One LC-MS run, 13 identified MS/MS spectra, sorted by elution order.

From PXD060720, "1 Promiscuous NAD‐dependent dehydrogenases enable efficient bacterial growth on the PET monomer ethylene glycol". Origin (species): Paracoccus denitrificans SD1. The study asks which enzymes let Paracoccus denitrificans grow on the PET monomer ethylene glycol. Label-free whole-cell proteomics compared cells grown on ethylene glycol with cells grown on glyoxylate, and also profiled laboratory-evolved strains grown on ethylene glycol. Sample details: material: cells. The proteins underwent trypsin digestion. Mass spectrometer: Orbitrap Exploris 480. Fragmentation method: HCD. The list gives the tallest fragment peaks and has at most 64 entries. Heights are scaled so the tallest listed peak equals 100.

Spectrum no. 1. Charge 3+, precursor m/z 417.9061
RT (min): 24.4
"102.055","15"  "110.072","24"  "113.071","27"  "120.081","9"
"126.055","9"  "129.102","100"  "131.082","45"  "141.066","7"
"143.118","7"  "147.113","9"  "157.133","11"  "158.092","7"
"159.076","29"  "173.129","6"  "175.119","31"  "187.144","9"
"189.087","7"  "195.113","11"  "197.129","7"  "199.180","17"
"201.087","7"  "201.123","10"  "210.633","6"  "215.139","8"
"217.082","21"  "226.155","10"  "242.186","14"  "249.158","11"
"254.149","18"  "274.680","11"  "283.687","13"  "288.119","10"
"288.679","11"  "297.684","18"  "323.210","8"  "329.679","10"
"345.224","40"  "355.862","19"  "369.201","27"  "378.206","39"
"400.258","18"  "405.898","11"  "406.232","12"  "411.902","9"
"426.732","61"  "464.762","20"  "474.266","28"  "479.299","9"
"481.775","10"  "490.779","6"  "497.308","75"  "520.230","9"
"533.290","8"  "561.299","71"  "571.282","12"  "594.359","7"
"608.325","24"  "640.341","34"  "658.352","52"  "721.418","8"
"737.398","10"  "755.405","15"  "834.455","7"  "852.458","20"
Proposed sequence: GTLKPPPSEGLR
Conf.: 99%
Precursor error: -1.4 ppm; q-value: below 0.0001; Source protein: Poly(R)-hydroxyalkanoic acid synthase, class I (Pden_0958, A1B0M5)
Peak identities: 497.308 [b5] | 561.299 [y5] | 426.732 [y8²⁺] | 658.352 [y6] | 131.082 [a2] | 345.224 [y3] | 378.206 [y7²⁺] | 640.341 [y6-H2O] | 175.119 [y1] | 159.076 [b2] | 474.266 [y4] | 369.201 [y7-H2O²⁺] | 217.082 [int SE] | 852.458 [y8] | 254.149 [b3-H2O] | 400.258 [b4] | 297.684 [b6²⁺] | 755.405 [y7] | 102.055 [Imm-E] | 242.186 [int LK] | 249.158 [b5²⁺] | 195.113 [int PP] | 288.679 [b6-H2O²⁺] | 226.155 [int KP] | 329.679 [y6²⁺] | 737.398 [y7-H2O] | 481.775 [y9-H2O²⁺] | 187.144 [int TL-CO] | 479.299 [b5-H2O] | 411.902 [prec-H2O³⁺] | 215.139 [int TL] | 323.210 [int KPP] | 594.359 [b6] | 141.066 [b2-H2O] | 158.092 [y1-NH3] | 197.129 [int TL-H2O] | 189.087 [int SE-CO] | 490.779 [y9²⁺]

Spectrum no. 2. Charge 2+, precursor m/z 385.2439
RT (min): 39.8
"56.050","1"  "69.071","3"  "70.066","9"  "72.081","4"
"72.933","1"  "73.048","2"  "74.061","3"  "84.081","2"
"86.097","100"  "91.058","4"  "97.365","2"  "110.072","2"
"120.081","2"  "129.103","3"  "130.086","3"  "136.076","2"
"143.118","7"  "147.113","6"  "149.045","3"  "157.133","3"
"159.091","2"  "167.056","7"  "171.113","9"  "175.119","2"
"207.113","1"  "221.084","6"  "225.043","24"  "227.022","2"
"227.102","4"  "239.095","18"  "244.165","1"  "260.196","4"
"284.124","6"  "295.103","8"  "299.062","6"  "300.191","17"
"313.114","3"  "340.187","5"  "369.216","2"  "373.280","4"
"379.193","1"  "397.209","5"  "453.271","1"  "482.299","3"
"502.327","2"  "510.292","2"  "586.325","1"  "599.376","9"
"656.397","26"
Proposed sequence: IGPEILK
Conf.: 99%
Precursor error: -1.7 ppm; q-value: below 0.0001; Source protein: Isoleucine--tRNA ligase (ileS, A1B835)
Peak identities: 86.097 [Imm-L/I] | 656.397 [y6] | 300.191 [y5²⁺] | 70.066 [Imm-P] | 599.376 [y5] | 171.113 [b2] | 143.118 [a2] | 147.113 [y1] | 284.124 [int GPE] | 397.209 [b4] | 340.187 [int PEI] | 227.102 [int PE] | 260.196 [y2] | 373.280 [y3] | 129.103 [y1-H2O] | 130.086 [y1-NH3] | 482.299 [a5] | 510.292 [b5] | 84.081 [Imm-K-NH3] | 502.327 [y4] | 453.271 [int PEIL] | 379.193 [b4-H2O]

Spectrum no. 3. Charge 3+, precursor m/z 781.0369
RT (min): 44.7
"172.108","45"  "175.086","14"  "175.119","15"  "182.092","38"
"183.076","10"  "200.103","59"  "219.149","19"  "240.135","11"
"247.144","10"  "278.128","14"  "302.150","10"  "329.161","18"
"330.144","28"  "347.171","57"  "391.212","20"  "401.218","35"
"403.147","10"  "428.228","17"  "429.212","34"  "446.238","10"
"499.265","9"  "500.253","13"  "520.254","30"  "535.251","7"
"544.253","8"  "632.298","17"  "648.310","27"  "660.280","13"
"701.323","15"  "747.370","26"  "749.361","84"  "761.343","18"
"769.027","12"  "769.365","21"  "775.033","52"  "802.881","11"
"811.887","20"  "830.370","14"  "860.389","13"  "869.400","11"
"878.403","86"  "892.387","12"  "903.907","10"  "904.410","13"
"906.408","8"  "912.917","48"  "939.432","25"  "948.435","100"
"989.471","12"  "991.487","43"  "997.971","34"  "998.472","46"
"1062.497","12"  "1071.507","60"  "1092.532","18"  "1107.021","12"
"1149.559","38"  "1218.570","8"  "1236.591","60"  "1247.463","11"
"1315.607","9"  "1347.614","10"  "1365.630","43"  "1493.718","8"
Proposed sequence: QAFVASDEKESGTLETQEICR
Conf.: 90%
Source protein: Monosaccharide ABC transporter substrate-binding protein, CUT2 family (Pden_1684, A1B2N7)
Peak identities: 948.435 [y17²⁺] | 878.403 [y7] | 749.361 [y6] | 1236.591 [y11] | 1071.507 [y19²⁺] | 200.103 [b2] | 347.171 [b3] | 775.033 [prec-H2O³⁺] | 912.917 [y16²⁺] | 998.472 [y18²⁺ iso1] | 172.108 [a2] | 1365.630 [y12] | 991.487 [y8] | 1149.559 [y10] | 182.092 [b2-H2O] | 429.212 [b4-NH3] | 997.971 [y18²⁺] | 520.254 [y4] | 330.144 [b3-NH3] | 648.310 [y5] | 747.370 [y13²⁺] | 939.432 [y17-H2O²⁺] | 811.887 [y14²⁺] | 391.212 [y3] | 219.149 [int FV-CO] | 1092.532 [y9] | 329.161 [b3-H2O] | 428.228 [b4-H2O] | 175.119 [y1] | 701.323 [b7-H2O] | 278.128 [y2] | 830.370 [b8-H2O] | 500.253 [b5-NH3] | 860.389 [y7-H2O] | 904.410 [y16-NH3²⁺] | 1107.021 [y20²⁺] | 1062.497 [y19-H2O²⁺] | 802.881 [y14-H2O²⁺] | 869.400 [y15²⁺] | 403.147 [int ASDE] | 903.907 [y16-H2O²⁺] | 1347.614 [y12-H2O] | 247.144 [int FV] | 446.238 [b4] | 183.076 [b2-NH3] | 499.265 [b5-H2O] | 1493.718 [y13] | 1218.570 [y11-H2O] | 544.253 [b10-H2O²⁺]

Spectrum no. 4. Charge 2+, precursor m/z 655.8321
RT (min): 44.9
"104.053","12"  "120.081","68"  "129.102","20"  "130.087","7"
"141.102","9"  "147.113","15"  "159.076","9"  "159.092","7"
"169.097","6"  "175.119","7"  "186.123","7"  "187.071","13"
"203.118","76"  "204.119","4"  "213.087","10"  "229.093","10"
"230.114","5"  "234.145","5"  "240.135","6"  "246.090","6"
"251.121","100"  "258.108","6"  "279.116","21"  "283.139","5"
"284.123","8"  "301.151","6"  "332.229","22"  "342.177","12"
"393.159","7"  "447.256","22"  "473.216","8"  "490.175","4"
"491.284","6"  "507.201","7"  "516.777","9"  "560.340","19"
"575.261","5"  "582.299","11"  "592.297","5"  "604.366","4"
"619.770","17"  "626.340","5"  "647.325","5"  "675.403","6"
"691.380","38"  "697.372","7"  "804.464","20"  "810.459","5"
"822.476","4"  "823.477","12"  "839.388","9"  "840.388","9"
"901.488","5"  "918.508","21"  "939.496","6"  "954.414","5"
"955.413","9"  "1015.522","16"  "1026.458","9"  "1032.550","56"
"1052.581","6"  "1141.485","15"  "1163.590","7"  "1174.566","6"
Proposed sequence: FMNNLMIDGKK
Conf.: 99%
Precursor error: -2.0 ppm; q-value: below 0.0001; Source protein: Small ribosomal subunit protein uS7 (rpsG, A1B022)
Peak identities: 251.121 [a2] | 120.081 [Imm-F] | 1032.550 [y9] | 691.380 [y6] | 332.229 [y3] | 447.256 [y4] | 918.508 [y8] | 279.116 [b2] | 804.464 [y7] | 129.102 [y1-H2O] | 560.340 [y5] | 1015.522 [y9-NH3] | 147.113 [y1] | 104.053 [Imm-M] | 342.177 [int NNL] | 582.299 [y10²⁺] | 229.093 [int NN] | 516.777 [y9²⁺] | 473.216 [int MNNL] | 186.123 [int GK] | 130.087 [y1-NH3] | 393.159 [b3] | 1163.590 [y10] | 507.201 [b4] | 246.090 [int MN] | 301.151 [int DGK] | 901.488 [y8-NH3] | 647.325 [prec-NH3²⁺] | 490.175 [b4-NH3]

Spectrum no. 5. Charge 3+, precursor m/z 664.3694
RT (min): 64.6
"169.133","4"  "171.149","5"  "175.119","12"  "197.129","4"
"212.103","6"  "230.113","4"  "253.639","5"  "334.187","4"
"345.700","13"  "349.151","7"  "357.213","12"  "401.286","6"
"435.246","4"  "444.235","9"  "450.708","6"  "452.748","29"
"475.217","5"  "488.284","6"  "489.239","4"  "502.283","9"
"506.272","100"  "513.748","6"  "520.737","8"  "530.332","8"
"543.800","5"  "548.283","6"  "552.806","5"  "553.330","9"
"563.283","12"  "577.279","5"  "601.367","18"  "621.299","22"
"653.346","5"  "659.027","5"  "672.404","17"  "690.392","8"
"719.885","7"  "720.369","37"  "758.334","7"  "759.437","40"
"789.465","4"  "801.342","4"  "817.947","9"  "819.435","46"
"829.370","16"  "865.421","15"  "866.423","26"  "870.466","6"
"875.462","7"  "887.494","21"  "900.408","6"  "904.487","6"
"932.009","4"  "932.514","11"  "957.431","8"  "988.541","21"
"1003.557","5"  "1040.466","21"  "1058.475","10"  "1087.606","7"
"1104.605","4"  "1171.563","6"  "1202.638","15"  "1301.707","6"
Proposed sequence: KLDPVHVDVTQSAAELIR
Conf.: 99%
Precursor error: +0.8 ppm; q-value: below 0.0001; Source protein: Efflux transporter, RND family, MFP subunit (Pden_1780, A1B2Y3)
Peak identities: 759.437 [y7] | 452.748 [b8²⁺] | 887.494 [y8] | 988.541 [y9] | 601.367 [y5] | 672.404 [y6] | 1202.638 [y11] | 345.700 [b6²⁺] | 175.119 [y1] | 357.213 [b3] | 817.947 [y15²⁺] | 502.283 [b9²⁺] | 444.235 [b8-NH3²⁺] | 553.330 [b5] | 690.392 [b6] | 530.332 [y4] | 1087.606 [y10] | 719.885 [y13²⁺] | 875.462 [y16²⁺] | 1301.707 [y12] | 870.466 [y8-NH3] | 212.103 [int TQ-H2O] | 904.487 [b8] | 548.283 [int PVHVD] | 401.286 [y3] | 1003.557 [b9] | 543.800 [b10-H2O²⁺] | 552.806 [b10²⁺] | 230.113 [int TQ] | 1104.605 [b10] | 435.246 [y8-H2O²⁺] | 932.009 [y17²⁺] | 169.133 [int PV-CO] | 197.129 [int PV] | 334.187 [int PVH] | 789.465 [b7]

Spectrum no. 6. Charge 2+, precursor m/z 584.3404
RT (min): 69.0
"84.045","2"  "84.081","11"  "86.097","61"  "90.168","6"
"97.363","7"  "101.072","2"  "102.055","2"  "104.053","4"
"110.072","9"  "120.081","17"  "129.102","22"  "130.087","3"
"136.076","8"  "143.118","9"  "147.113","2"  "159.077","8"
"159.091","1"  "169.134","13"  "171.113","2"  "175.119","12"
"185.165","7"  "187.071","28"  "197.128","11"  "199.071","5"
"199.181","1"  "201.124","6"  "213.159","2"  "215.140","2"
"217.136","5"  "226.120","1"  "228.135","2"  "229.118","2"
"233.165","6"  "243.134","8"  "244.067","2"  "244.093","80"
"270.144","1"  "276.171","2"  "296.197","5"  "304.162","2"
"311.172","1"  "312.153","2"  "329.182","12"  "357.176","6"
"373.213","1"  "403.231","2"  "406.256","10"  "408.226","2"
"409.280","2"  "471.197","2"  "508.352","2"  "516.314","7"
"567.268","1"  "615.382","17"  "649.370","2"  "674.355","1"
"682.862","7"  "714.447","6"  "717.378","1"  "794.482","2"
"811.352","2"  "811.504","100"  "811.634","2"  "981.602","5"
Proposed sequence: DAGLPVVLVER
Conf.: 99%
Precursor error: +0.3 ppm; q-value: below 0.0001; Source protein: 3-hydroxyacyl-CoA dehydrogenase (Pden_4792, A1BBF9)
Peak identities: 811.504 [y7] | 244.093 [b3] | 86.097 [Imm-L/I] | 187.071 [b2] | 615.382 [y5] | 169.134 [int PV-CO] | 175.119 [y1] | 329.182 [a4] | 197.128 [int PV] | 406.256 [y7²⁺] | 143.118 [int GL-CO] | 159.077 [a2] | 185.165 [int VL-CO] | 516.314 [y4] | 714.447 [y6] | 357.176 [b4] | 201.124 [int VE-CO] | 296.197 [int PVV] | 981.602 [y9] | 213.159 [int VL] | 102.055 [Imm-E] | 229.118 [int VE] | 304.162 [y2] | 508.352 [int PVVLV] | 84.045 [Imm-E-H2O] | 171.113 [int GL] | 403.231 [y3] | 409.280 [int LPVV] | 794.482 [y7-NH3]

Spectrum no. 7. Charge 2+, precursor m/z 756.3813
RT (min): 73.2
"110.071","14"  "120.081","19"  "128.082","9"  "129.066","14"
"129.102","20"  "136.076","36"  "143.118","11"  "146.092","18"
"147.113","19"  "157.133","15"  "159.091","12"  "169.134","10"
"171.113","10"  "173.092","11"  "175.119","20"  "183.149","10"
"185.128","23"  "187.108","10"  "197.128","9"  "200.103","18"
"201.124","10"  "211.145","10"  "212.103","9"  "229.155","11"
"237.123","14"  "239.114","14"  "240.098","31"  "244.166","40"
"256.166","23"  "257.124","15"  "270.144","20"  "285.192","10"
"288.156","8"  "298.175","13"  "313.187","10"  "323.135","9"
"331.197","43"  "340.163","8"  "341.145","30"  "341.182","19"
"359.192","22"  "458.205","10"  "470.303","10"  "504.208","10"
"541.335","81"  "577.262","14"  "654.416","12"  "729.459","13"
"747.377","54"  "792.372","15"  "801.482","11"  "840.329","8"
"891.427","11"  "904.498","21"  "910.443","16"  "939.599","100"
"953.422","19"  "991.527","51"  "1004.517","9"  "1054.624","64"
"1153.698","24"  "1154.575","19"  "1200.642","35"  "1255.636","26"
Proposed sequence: QQTYSCFLPISPK
Conf.: 90%
Source protein: Lysine--tRNA ligase (lysS, A1B1N2)
Peak identities: 541.335 [y5] | 747.377 [prec-H2O²⁺] | 991.527 [y9] | 331.197 [y3] | 244.166 [y2] | 136.076 [Imm-Y] | 240.098 [b2-NH3] | 341.145 [b3-NH3] | 1255.636 [y11] | 904.498 [y8] | 129.102 [y1-H2O] | 147.113 [y1] | 953.422 [b8-H2O] | 120.081 [Imm-F] | 257.124 [b2] | 239.114 [b2-H2O] | 298.175 [int PIS] | 654.416 [y6] | 801.482 [y7] | 211.145 [int LP] | 313.187 [y3-H2O] | 183.149 [int LP-CO] | 201.124 [int IS] | 504.208 [b4-NH3] | 840.329 [b7-H2O] | 340.163 [b3-H2O]

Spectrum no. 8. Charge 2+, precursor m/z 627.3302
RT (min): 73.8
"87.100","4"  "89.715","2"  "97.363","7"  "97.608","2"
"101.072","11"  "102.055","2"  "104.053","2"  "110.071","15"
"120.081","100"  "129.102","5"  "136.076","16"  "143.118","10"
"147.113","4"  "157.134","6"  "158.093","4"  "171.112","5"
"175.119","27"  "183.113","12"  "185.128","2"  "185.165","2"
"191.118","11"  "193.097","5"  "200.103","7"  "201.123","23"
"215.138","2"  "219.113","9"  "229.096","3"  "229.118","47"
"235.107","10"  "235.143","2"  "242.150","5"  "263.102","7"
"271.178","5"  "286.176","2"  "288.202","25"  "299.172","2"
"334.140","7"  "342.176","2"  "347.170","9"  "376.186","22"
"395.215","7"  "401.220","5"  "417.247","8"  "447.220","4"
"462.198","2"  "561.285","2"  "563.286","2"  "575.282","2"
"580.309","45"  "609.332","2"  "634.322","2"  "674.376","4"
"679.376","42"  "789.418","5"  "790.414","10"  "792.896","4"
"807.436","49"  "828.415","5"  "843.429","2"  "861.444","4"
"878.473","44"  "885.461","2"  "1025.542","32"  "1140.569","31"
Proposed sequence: IDFAQVYELR
Conf.: 99%
Precursor error: +0.5 ppm; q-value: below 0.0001; Source protein: Transcriptional regulator, GntR family (Pden_4265, A1B9Y5)
Peak identities: 120.081 [Imm-F] | 807.436 [y6] | 229.118 [b2] | 580.309 [y4] | 878.473 [y7] | 679.376 [y5] | 1025.542 [y8] | 1140.569 [y9] | 175.119 [y1] | 288.202 [y2] | 201.123 [a2] | 376.186 [b3] | 136.076 [Imm-Y] | 101.072 [Imm-Q] | 191.118 [int FA-CO] | 790.414 [y6-NH3] | 235.107 [int DF-CO] | 219.113 [int FA] | 347.170 [int FAQ] | 417.247 [y3] | 334.140 [int DFA] | 263.102 [int DF] | 395.215 [y6-H2O²⁺] | 200.103 [int AQ] | 789.418 [y6-H2O] | 271.178 [y2-NH3] | 447.220 [b4] | 861.444 [y7-NH3] | 158.093 [y1-NH3] | 462.198 [int DFAQ] | 102.055 [Imm-E] | 299.172 [int AQV] | 575.282 [b5] | 563.286 [y4-NH3]

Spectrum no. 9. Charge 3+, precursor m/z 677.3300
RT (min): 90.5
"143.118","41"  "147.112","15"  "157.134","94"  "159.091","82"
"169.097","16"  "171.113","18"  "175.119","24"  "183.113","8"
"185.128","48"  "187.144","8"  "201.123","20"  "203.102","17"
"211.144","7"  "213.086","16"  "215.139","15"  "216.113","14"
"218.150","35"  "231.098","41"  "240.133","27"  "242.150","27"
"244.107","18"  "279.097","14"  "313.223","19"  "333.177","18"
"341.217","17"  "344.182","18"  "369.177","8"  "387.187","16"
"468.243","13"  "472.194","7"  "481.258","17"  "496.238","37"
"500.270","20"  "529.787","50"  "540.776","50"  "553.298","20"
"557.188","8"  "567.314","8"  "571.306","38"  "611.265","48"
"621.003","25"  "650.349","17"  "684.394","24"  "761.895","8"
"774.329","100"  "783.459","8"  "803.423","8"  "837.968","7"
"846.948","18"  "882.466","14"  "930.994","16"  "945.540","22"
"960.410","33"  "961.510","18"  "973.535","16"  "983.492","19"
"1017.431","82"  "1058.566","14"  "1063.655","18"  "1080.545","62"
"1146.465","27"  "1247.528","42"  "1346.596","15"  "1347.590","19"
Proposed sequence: ALGVTEIVTEGWYDYDAK
Conf.: 99%
Precursor error: +0.1 ppm; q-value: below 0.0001; Source protein: D-alanine--D-alanine ligase (ddl, A1BAL0)
Peak identities: 774.329 [y6] | 157.134 [a2] | 1017.431 [y8] | 159.091 [Imm-W] | 185.128 [b2] | 611.265 [y5] | 1247.528 [y10] | 231.098 [int TE] | 143.118 [int LG-CO] | 571.306 [b6] | 496.238 [y4] | 218.150 [y2] | 960.410 [y7] | 242.150 [b3] | 1146.465 [y9] | 684.394 [b7] | 553.298 [b6-H2O] | 201.123 [y2-NH3] | 313.223 [a4] | 1347.590 [y11 iso1] | 244.107 [int GW] | 333.177 [y3] | 171.113 [int LG] | 344.182 [int TEI] | 203.102 [int TE-CO] | 341.217 [b4] | 213.086 [int TE-H2O] | 387.187 [int GVTE] | 1346.596 [y11] | 147.112 [y1] | 216.113 [int GW-CO] | 279.097 [int YD] | 557.188 [int YDYD] | 783.459 [b8] | 472.194 [y7-NH3²⁺]

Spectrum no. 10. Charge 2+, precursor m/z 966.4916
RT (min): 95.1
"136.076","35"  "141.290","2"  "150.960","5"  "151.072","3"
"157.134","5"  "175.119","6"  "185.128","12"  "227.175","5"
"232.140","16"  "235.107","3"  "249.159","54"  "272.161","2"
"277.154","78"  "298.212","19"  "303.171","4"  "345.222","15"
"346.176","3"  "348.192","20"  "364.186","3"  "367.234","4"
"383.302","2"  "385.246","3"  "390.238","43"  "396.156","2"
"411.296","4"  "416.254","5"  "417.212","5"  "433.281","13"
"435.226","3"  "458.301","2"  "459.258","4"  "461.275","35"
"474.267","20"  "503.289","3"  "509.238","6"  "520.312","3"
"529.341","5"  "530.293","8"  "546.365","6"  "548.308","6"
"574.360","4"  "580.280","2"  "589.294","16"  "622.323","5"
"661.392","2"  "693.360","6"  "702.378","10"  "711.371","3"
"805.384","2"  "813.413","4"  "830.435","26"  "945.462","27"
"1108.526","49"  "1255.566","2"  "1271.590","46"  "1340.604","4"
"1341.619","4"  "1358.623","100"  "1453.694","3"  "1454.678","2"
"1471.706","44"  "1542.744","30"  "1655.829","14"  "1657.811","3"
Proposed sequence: YLLALSYYDQIDEIGR
Conf.: 99%
Precursor error: +0.5 ppm; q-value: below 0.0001; Source protein: Outer membrane protein assembly factor BamD (bamD, A1BAK5)
Peak identities: 1358.623 [y11] | 277.154 [b2] | 249.159 [a2] | 1108.526 [y9] | 1271.590 [y10] | 1471.706 [y12] | 390.238 [b3] | 136.076 [Imm-Y] | 461.275 [b4] | 1542.744 [y13] | 945.462 [y8] | 830.435 [y7] | 474.267 [y4] | 298.212 [int LLA] | 232.140 [y2] | 589.294 [y5] | 345.222 [y3] | 1655.829 [y14] | 433.281 [a4] | 185.128 [int LA] | 702.378 [y6] | 546.365 [a5] | 175.119 [y1] | 227.175 [int LL] | 157.134 [int LA-CO] | 411.296 [int LLAL] | 574.360 [b5] | 1340.604 [y11-H2O] | 813.413 [y7-NH3] | 435.226 [int ALSY] | 364.186 [int LSY] | 346.176 [int LSY-H2O] | 1453.694 [y12-H2O] | 385.246 [int LALS] | 1454.678 [y12-NH3] | 661.392 [b6] | 272.161 [int ALS]

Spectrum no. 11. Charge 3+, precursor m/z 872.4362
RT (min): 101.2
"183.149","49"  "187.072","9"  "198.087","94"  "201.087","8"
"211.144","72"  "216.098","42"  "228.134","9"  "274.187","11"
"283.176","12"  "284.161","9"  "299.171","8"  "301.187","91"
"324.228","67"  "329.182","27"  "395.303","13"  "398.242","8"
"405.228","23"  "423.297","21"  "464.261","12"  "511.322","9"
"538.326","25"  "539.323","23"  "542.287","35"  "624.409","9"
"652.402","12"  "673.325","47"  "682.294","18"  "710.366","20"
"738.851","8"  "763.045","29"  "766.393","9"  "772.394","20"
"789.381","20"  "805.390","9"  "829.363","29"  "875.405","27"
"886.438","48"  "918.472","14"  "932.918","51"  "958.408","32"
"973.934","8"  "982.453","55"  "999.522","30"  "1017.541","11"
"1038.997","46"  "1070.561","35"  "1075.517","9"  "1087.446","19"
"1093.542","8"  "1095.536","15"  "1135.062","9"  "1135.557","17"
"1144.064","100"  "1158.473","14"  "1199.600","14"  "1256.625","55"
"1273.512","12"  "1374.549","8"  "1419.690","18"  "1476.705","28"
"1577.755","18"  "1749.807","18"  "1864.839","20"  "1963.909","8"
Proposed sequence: ASGLPLLVDGDTGYGEALNVMHMVR
Conf.: 99%
Precursor error: -0.6 ppm; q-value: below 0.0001; Source protein: Methylisocitrate lyase (Pden_1346, A1B1Q6)
Peak identities: 1144.064 [y21²⁺] | 198.087 [b3-H2O] | 301.187 [a4] | 211.144 [int LP] | 324.228 [int LPL] | 982.453 [y18²⁺] | 1256.625 [y11] | 932.918 [y17²⁺] | 183.149 [int LP-CO] | 886.438 [y7] | 673.325 [y5] | 1038.997 [y19²⁺] | 216.098 [b3] | 542.287 [y4] | 1070.561 [y9] | 999.522 [y8] | 1476.705 [y13] | 875.405 [y16²⁺] | 329.182 [b4] | 538.326 [int PLLVD] | 405.228 [y3] | 539.323 [b6] | 423.297 [int PLLV] | 789.381 [y14²⁺] | 772.394 [y6] | 1864.839 [y17] | 1419.690 [y12] | 1749.807 [y16] | 1577.755 [y14] | 1135.557 [y21-NH3²⁺] | 1095.536 [y20²⁺] | 1199.600 [y10] | 652.402 [b7] | 274.187 [y2] | 624.409 [a7] | 1135.062 [y21-H2O²⁺] | 187.072 [int GE] | 511.322 [a6] | 228.134 [int LN] | 398.242 [int ALNV] | 1963.909 [y18] | 299.171 [int ALN] | 973.934 [y18-NH3²⁺] | 738.851 [y13²⁺] | 201.087 [int EA]

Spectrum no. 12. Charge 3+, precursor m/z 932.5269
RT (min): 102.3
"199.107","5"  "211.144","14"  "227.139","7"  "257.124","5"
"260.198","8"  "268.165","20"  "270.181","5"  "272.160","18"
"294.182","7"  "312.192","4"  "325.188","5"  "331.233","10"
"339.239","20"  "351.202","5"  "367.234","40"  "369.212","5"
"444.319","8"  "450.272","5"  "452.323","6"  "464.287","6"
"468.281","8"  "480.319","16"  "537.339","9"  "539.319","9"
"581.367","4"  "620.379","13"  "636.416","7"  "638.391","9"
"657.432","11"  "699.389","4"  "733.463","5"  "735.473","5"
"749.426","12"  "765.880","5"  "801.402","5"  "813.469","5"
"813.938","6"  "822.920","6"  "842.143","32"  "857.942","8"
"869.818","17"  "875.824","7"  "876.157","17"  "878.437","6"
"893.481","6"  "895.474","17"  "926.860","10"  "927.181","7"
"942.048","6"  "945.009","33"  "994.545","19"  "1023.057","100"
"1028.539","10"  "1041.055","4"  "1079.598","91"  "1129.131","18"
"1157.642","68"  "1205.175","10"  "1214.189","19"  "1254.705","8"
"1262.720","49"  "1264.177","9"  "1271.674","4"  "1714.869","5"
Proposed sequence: VATPLGVIGVVYESRPNVTADAAALALK
Conf.: 99%
Precursor error: -0.1 ppm; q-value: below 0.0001; Source protein: Gamma-glutamyl phosphate reductase (proA, A1BAM3)
Peak identities: 1023.057 [y20²⁺] | 1079.598 [y21²⁺] | 1157.642 [y12] | 1262.720 [y25²⁺] | 367.234 [int PLGV] | 945.009 [y18²⁺] | 842.143 [y25³⁺] | 268.165 [int PLG] | 994.545 [y19²⁺] | 1214.189 [y24²⁺] | 1129.131 [y22²⁺] | 272.160 [b3] | 876.157 [y26³⁺ iso1] | 895.474 [y17²⁺] | 480.319 [int PLGVI] | 211.144 [int PL] | 620.379 [b7-H2O] | 749.426 [y15²⁺] | 657.432 [y7] | 1205.175 [y24-H2O²⁺] | 331.233 [y3] | 926.860 [prec-NH3³⁺] | 638.391 [b7] | 539.319 [b6] | 537.339 [int PLGVIG] | 260.198 [y2] | 444.319 [y4] | 1254.705 [y13] | 294.182 [int TPL-H2O] | 875.824 [y26³⁺] | 813.938 [y16²⁺] | 464.287 [b5-H2O] | 351.202 [b4-H2O] | 733.463 [b8-H2O] | 270.181 [int LGV] | 199.107 [int TP] | 369.212 [b4] | 312.192 [int TPL]

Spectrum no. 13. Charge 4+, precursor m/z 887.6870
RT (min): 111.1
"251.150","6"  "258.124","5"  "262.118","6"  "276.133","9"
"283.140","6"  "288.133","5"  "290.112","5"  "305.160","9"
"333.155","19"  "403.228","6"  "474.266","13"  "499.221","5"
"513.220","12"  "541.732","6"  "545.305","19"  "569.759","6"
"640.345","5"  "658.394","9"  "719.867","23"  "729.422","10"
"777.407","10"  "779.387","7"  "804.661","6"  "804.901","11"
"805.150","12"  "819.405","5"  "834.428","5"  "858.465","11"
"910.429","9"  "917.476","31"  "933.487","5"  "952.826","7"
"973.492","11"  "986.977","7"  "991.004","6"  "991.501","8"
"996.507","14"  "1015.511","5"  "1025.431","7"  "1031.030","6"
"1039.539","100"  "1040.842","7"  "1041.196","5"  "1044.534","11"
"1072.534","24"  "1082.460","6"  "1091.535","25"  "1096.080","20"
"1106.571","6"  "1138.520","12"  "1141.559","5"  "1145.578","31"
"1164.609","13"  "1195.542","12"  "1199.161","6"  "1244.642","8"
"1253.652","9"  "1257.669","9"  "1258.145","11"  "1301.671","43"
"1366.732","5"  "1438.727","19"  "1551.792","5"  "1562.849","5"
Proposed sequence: AGFGPMMNDIWHLPFPNALHGVTADEALAALDR
Conf.: 99%
Precursor error: +0.3 ppm; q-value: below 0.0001; Source protein: 4-aminobutyrate aminotransferase apoenzyme (Pden_2338, A1B4I5)
Peak identities: 1039.539 [y20²⁺] | 1301.671 [y13] | 917.476 [y18²⁺] | 1145.578 [y11] | 1091.535 [y30³⁺] | 1072.534 [y29³⁺] | 719.867 [y14²⁺] | 1096.080 [y21²⁺] | 1438.727 [y14] | 545.305 [y5] | 333.155 [b4] | 996.507 [y27³⁺] | 474.266 [y4] | 1164.609 [y22²⁺] | 973.492 [y9] | 858.465 [y8] | 1044.534 [y10] | 729.422 [y7] | 276.133 [b3] | 305.160 [a4] | 658.394 [y6] | 991.501 [y19²⁺ iso1] | 1244.642 [y12] | 952.826 [y26³⁺] | 251.150 [int HL] | 1031.030 [y20-NH3²⁺] | 283.140 [int PNA] | 262.118 [int GFG] | 991.004 [y19²⁺] | 403.228 [y3] | 1551.792 [y15] | 258.124 [b3-H2O] | 640.345 [int PFPNAL]